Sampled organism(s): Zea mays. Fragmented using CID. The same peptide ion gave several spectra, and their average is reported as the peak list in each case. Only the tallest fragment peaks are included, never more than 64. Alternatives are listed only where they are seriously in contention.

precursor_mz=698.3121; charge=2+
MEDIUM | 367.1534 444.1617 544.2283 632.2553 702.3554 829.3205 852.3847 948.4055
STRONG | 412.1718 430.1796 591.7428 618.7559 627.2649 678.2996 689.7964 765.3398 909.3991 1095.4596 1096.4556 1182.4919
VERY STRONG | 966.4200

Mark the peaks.
412.1718: b5-H2O; 430.1796: b5; 544.2283: b7; 591.7428: y11++; 618.7559: y12-NH3++; 627.2649: y12++; 678.2996: y5; 689.7964: prec-NH3++; 765.3398: y6; 829.3205: b10-H2O; 852.3847: y7; 909.3991: y8; 948.4055: y9-H2O; 966.4200: y9; 1095.4596: y10; 1096.4556: y10 M+1; 1182.4919: y11

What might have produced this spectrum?
AAASEGGSSEM(+15.99)NLR [firm]